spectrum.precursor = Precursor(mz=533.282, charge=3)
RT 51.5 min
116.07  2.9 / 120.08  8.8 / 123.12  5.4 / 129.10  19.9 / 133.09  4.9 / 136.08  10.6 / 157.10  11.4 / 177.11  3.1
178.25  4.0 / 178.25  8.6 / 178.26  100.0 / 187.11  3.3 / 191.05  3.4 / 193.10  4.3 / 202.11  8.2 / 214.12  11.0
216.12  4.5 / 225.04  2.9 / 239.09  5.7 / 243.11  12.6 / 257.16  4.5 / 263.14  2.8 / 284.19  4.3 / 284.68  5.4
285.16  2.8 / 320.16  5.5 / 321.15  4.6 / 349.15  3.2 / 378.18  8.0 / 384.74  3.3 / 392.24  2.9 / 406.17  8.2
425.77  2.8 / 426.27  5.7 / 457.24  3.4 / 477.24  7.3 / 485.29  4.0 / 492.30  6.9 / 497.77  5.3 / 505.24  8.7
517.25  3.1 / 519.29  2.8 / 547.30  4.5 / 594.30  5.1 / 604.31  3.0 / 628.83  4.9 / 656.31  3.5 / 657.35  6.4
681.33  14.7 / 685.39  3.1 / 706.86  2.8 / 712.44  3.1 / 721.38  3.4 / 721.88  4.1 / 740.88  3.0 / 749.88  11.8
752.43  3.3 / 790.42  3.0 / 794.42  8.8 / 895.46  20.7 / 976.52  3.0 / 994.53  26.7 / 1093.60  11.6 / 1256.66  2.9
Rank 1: VGGAGYVVTISHTIHS (firm)
PTMs: none
Calculated mass: 1596.8260 Da
Explained intensity: 49%
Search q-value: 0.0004
Source protein: VWFA and cache domain-containing protein 1 (CACHD1, Q5VU97)
Protein positions: 779-794
Protein's organism: Homo sapiens
Neutral mass: 1596.824 Da
Order not shown by the fragments: T13-I14, H15-S16
Ions assigned: 994.53 (y(9)), 895.46 (y(8)), 129.10 (a(2)), 681.33 (y(6)), 243.11 (y(2)), 749.88 (y(15)^2), 1093.60 (y(10)), 157.10 (b(2)), 214.12 (b(3)), 136.08 (imm Y), 794.42 (y(7)), 505.24 (b(6)), 477.24 (a(6)), 657.35 (y(12)^2), 320.16 (GYV internal), 497.77 (y(9)^2), 594.30 (y(5)), 628.83 (y(11)^2), 547.30 (y(10)^2), 257.16 (a(4)), 721.88 (y(14)^2+i), 721.38 (y(14)^2), 457.24 (y(4)), 349.15 (GAGY internal), 976.52 (y(9)-H2O), 604.31 (b(7)), 740.88 (y(15)-H2O^2), 1256.66 (y(11)), 285.16 (b(4)), 263.14 (YV internal)

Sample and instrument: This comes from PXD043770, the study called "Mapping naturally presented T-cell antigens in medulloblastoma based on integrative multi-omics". This sample is of Homo sapiens origin. Experimental condition: material: brain tumor tissue; clinical group: medulloblastoma; extract: HLA class II immunoprecipitation (Tü39 and L243). Enzyme field: none; sample not digested. The instrument in this experiment was Orbitrap Fusion Lumos; ions were fragmented by HCD.